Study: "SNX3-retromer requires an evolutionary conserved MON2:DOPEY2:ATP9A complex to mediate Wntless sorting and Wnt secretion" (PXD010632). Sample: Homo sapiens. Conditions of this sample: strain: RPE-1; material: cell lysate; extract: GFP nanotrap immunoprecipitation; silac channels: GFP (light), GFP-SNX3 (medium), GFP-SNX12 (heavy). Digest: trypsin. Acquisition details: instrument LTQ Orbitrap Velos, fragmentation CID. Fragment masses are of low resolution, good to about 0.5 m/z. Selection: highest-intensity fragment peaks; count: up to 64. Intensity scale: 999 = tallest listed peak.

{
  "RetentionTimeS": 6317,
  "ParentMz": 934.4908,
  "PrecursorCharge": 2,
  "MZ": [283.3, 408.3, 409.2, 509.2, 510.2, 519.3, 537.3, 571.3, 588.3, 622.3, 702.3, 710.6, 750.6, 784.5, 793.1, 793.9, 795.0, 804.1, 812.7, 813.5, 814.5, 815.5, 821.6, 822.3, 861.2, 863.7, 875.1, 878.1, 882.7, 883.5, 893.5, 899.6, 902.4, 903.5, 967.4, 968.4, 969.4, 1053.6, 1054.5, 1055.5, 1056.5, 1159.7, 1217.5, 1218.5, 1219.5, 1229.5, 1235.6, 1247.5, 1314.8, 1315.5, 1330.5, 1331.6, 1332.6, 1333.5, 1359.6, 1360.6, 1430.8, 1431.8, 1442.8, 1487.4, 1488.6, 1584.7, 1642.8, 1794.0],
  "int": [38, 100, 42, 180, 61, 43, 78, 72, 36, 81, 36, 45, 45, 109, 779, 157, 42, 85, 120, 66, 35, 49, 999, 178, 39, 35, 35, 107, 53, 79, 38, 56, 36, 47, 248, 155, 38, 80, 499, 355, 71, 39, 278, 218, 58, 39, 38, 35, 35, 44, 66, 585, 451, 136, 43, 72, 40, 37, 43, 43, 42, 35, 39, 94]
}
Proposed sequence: LLGPGVNYSGC[Carbamidomethyl]QITWAK[Label:2H(4)]
Estimated confidence: secure, 99%
Chemical formula: C84H126[2H]4N22O24S | Error: +3.8 ppm | Intensity explained: 69% | Backbone bonds with an ion: 11 of 16 | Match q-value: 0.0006 | From protein: Signal transducer and activator of transcription 3 (STAT3, P40763) | Taxon: Homo sapiens | Neutral mass: 1866.967 Da | Order not fixed by the main ion series: P4-V6, G10-C11, W15-K17
Fragment assignments: y3 = 408.3, y4 = 509.2, y4 M+1 = 510.2, b6-18 = 519.3, b6 = 537.3, y5 = 622.3, y6 = 750.6, y14(2+) = 793.1, y15(2+) = 821.6, y16(2+) = 878.1, b9-18 = 883.5, y7-17 = 893.5, y8 = 967.4, y8 M+1 = 968.4, y9 = 1054.5, y9 M+1 = 1055.5, y10 = 1217.5, y10 M+1 = 1218.5, b12-17 = 1229.5, y11 = 1331.6, y11 M+1 = 1332.6, b13 = 1359.6, y14 = 1584.7